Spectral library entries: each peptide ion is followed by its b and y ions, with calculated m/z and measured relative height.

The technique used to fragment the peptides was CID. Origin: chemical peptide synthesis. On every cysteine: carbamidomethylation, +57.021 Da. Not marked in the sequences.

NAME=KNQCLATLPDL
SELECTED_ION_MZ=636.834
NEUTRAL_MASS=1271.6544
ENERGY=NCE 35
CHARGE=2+
m/z (Th)	norm. int. %	annotation
243.145	1	b2
247.129	2	y2
344.182	81	y3
358.181	1	b6(2+)
371.204	1	b3
408.705	1	b7(2+)
457.266	17	y4
465.247	1	b8(2+)
513.774	2	b9(2+)
531.234	1	b4
558.313	7	y5
571.287	6	b10(2+)
629.350	1	y6
644.318	6	b5
715.356	15	b6
742.435	1	y7
816.403	19	b7
902.465	1	y8
929.487	100	b8
1026.540	1	b9
1030.524	1	y9
1141.567	1	b10
1144.567	1	y10

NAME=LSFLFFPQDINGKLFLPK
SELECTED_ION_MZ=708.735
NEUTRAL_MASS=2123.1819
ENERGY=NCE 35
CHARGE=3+
m/z (Th)	norm. int. %	annotation
201.123	1	b2
244.166	1	y2
348.192	8	b3
357.250	1	y3
461.276	9	b4
504.318	1	y4
515.326	1	y9(2+)
608.344	9	b5
617.402	1	y5
636.869	1	y11(2+)
685.396	41	y12(2+)
754.401	1	b13(2+)
755.413	5	b6
758.930	69	y13(2+)
802.519	1	y7
810.943	1	b14(2+)
832.464	100	y14(2+)
889.006	33	y15(2+)
962.540	38	y16(2+)
1006.056	8	y17(2+)
1029.646	1	y9
1095.551	1	b9
1208.635	1	b10
1272.731	1	y11
1322.678	1	b11
1369.784	1	y12

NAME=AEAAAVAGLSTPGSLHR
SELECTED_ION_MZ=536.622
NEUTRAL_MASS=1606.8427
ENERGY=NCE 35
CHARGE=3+
m/z (Th)	norm. int. %	annotation
175.119	1	y1
201.087	18	b2
213.135	1	y3(2+)
272.124	10	b3
285.161	1	y5(2+)
312.178	1	y2
333.688	4	y6(2+)
343.161	7	b4
384.212	9	y7(2+)
414.198	8	b5
425.262	1	y3
427.728	22	y8(2+)
484.270	3	y9(2+)
512.780	52	y10(2+)
513.267	52	b6
548.299	30	y11(2+)
569.315	1	y5
584.304	10	b7
597.833	40	y12(2+)
633.352	48	y13(2+)
641.325	2	b8
666.368	11	y6
668.870	41	y14(2+)
704.389	100	y15(2+)
717.373	1	b16(2+)
754.409	3	b9
767.416	2	y7
768.910	2	y16(2+)
841.441	2	b10
854.448	3	y8
942.489	1	b11
967.532	1	y9
1024.553	1	y10
1095.591	1	y11
1096.563	1	b13
1183.595	1	b14

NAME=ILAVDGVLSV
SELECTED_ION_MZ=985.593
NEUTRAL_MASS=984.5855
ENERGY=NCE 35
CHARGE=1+
m/z (Th)	norm. int. %	annotation
298.213	3	b3
318.202	2	y3
397.281	5	b4
474.292	1	y5
512.308	6	b5
569.329	36	b6
589.319	54	y6
668.398	68	b7
688.388	57	y7
759.425	52	y8
781.482	100	b8
868.514	98	b9
872.509	3	y9

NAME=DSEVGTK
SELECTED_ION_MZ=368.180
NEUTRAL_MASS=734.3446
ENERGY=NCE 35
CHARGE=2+
m/z (Th)	norm. int. %	annotation
147.113	7	y1
202.629	1	y4(2+)
203.066	42	b2
248.160	6	y2
267.150	1	y5(2+)
305.182	71	y3
310.666	7	y6(2+)
332.109	18	b3
404.250	63	y4
431.177	17	b4
488.199	2	b5
533.293	100	y5
589.246	8	b6
620.325	4	y6

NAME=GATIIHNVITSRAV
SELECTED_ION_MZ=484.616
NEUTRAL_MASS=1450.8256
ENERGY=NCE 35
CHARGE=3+
m/z (Th)	norm. int. %	annotation
173.116	1	y3(2+)
189.123	1	y2
230.114	2	b3
267.156	9	y5(2+)
297.174	5	b6(2+)
323.698	9	y6(2+)
343.198	4	b4
345.224	4	y3
354.195	3	b7(2+)
373.232	1	y7(2+)
403.730	25	b8(2+)
430.253	8	y8(2+)
432.257	18	y4
456.282	29	b5
460.272	54	b9(2+)
498.783	4	y9(2+)
510.795	14	b10(2+)
533.304	100	y5
554.311	2	b11(2+)
555.325	32	y10(2+)
593.341	9	b6
611.867	12	y11(2+)
632.362	4	b12(2+)
646.388	23	y6
662.391	19	y12(2+)
667.881	12	b13(2+)
697.909	1	y13(2+)
707.383	1	b7
745.457	1	y7
806.452	17	b8
859.500	1	y8
919.536	3	b9

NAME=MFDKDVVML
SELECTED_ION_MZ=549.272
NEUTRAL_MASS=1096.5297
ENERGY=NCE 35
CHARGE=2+
m/z (Th)	norm. int. %	annotation
263.142	41	y2
279.116	7	b2
319.136	1	b5(2+)
352.704	1	y6(2+)
362.211	5	y3
394.143	2	b3
410.218	1	y7(2+)
418.205	9	b7(2+)
461.279	6	y4
483.725	87	b8(2+)
483.752	87	y8(2+)
522.238	6	b4
576.306	2	y5
637.265	3	b5
704.401	4	y6
736.333	16	b6
819.428	23	y7
835.402	100	b7
966.442	48	b8
966.496	48	y8

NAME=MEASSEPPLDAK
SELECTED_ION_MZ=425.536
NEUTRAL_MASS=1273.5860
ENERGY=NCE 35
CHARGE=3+
m/z (Th)	norm. int. %	annotation
147.113	1	y1
167.092	1	y3(2+)
218.150	5	y2
261.090	1	b2
272.160	1	y5(2+)
320.687	100	y6(2+)
332.127	1	b3
333.177	1	y3
385.208	1	y7(2+)
419.159	5	b4
446.261	1	y4
472.240	1	y9(2+)
506.192	5	b5
507.759	1	y10(2+)
543.314	14	y5
572.280	3	y11(2+)
635.234	35	b6
640.366	32	y6
732.287	1	b7
769.409	1	y7
856.441	1	y8

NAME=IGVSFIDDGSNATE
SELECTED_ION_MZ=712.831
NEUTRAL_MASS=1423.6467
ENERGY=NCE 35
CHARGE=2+
m/z (Th)	norm. int. %	annotation
249.108	30	y2
270.181	6	b3
320.145	8	y3
357.213	8	b4
434.188	21	y4
504.282	18	b5
521.220	16	y5
578.242	23	y6
617.366	81	b6
693.269	32	y7
732.393	33	b7
808.296	83	y8
847.420	36	b8
904.441	16	b9
921.380	25	y9
991.473	14	b10
1068.448	14	y10
1105.516	24	b11
1155.480	16	y11
1176.553	100	b12
1254.548	1	y12
1277.601	74	b13
1311.570	2	y13

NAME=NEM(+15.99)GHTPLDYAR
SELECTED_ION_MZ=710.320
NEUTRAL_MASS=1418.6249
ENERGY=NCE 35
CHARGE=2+
m/z (Th)	norm. int. %	annotation
244.093	6	b2
246.156	6	y2
391.128	7	b3
392.158	6	b7(2+)
409.219	75	y3
418.219	4	y7(2+)
448.150	4	b4
506.214	9	b9(2+)
515.259	5	y9(2+)
524.246	39	y4
585.209	42	b5
588.777	64	y10(2+)
623.264	17	b11(2+)
637.330	23	y5
653.298	33	y11(2+)
686.256	100	b6
734.383	86	y6
783.309	4	b7
835.431	60	y7
896.393	5	b8
972.490	21	y8
1011.420	58	b9
1029.511	24	y9
1174.483	6	b10
1176.547	5	y10
1245.521	11	b11

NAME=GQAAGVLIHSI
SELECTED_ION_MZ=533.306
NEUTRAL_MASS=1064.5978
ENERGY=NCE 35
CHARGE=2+
m/z (Th)	norm. int. %	annotation
186.087	27	b2
219.134	10	y2
257.124	31	b3
328.162	23	b4
341.218	1	y6(2+)
356.193	59	y3
385.183	6	b5
405.248	1	y8(2+)
424.243	6	b9(2+)
440.766	5	y9(2+)
469.277	44	y4
484.251	52	b6
504.795	1	y10(2+)
582.361	100	y5
597.336	23	b7
681.429	16	y6
710.420	42	b8
738.451	68	y7
809.488	43	y8
847.478	21	b9
880.525	54	y9
934.510	3	b10

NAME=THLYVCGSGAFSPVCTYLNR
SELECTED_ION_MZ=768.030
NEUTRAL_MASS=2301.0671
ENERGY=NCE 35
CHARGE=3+
m/z (Th)	norm. int. %	annotation
239.114	2	b2
258.134	3	b4(2+)
283.158	6	y4(2+)
289.162	5	y2
352.198	4	b3
402.246	11	y3
413.697	7	y6(2+)
416.195	4	b7(2+)
459.711	7	b8(2+)
463.232	1	y7(2+)
488.221	5	b9(2+)
511.758	59	y8(2+)
515.261	6	b4
523.740	8	b10(2+)
555.274	41	y9(2+)
565.309	24	y4
597.274	39	b11(2+)
614.330	17	b5
628.808	25	y10(2+)
640.790	95	b12(2+)
664.327	1	y11(2+)
666.357	28	y5
689.316	21	b13(2+)
736.354	37	y13(2+)
738.851	36	b14(2+)
774.360	3	b6
818.866	24	b15(2+)
826.388	29	y6
831.382	5	b7
844.880	13	y15(2+)
869.390	20	b16(2+)
894.414	5	y16(2+)
918.414	13	b8
925.456	11	y7
950.921	13	b17(2+)
975.435	11	b9
1022.509	100	y8
1032.488	11	y18(2+)
1046.472	39	b10
1064.485	21	b19(2+)
1109.541	66	y9
1193.541	21	b11
1256.609	9	y10
1280.573	24	b12
1476.694	2	b14
1528.721	1	y14